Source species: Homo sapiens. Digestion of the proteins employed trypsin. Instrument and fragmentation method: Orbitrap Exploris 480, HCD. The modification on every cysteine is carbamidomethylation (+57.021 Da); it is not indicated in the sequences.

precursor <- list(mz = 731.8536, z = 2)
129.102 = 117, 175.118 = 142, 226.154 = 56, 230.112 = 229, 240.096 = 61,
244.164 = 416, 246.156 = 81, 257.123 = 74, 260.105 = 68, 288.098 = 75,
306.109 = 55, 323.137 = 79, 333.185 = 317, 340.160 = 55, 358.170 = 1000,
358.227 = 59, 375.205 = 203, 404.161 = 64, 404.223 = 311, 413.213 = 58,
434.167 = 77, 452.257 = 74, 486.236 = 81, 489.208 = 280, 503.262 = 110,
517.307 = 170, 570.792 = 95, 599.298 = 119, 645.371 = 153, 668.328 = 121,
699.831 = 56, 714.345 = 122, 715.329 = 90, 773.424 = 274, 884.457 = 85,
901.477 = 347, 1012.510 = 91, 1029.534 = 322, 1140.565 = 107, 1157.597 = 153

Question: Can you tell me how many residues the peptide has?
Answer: The peptide has 13 residues.

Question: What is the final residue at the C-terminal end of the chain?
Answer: Arginine [R].

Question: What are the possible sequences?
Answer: ASM(ox)QQQQQLASAR (99%)

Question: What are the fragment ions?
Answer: y1 +R = 175.12 | y2 +A = 246.16 | y3 +S = 333.19 | y4 +A = 404.22 | y5 +L = 517.31 | y6 +Q = 645.37 | y7 +Q = 773.42 | y8 +Q = 901.48 | y9 +Q = 1029.53 | y10 +Q = 1157.60 | b3 +ASM(ox) = 306.11 | b4 +Q = 434.17 | y8-17 = 884.46 | y9-17 = 1012.51 | y10-17 = 1140.57 | y10-17^2 = 570.79 | b3-18 = 288.10 | int ASA = 230.11 | int QQ = 257.12

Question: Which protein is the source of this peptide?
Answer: Chromatin target of PRMT1 protein (CHTOP, Q9Y3Y2), residues 39 to 51.

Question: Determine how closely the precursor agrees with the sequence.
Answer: The mass error is -4.6 ppm, as the calculated m/z is 731.8570.

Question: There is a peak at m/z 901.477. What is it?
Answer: m/z 901.477 represents y8, namely the last 8 residues (QQQLASAR), charge 1+.

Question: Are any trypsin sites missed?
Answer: No, none.